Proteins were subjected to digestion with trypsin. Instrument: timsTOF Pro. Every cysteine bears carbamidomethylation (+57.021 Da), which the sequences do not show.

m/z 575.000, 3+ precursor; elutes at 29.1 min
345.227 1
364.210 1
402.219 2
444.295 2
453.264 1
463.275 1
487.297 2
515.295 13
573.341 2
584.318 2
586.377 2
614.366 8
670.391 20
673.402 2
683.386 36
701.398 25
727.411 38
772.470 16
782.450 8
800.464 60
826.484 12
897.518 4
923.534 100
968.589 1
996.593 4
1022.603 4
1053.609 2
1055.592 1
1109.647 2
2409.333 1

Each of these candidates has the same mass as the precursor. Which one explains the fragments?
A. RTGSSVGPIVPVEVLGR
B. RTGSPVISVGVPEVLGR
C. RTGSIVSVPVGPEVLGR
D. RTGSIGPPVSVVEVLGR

Candidate C, RTGSIVSVPVGPEVLGR. Compare the matched b and y ions: 3 for A, 8 for B, 17 for C and 4 for D.

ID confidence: 0.99
Marked peaks: y3 (345.227), y7++ (364.210), y4 (444.295), y9-H2O++ (453.264), a5 (487.297), b5 (515.295), y5 (573.341), b6 (614.366), y6 (670.391), a7 (673.402), b7-H2O (683.386), b7 (701.398), y7 (727.411), a8 (772.470), b8-H2O (782.450), b8 (800.464), y8 (826.484), b9 (897.518), y9 (923.534), a10 (968.589), b10 (996.593), y10 (1022.603), b11 (1053.609), y11 (1109.647)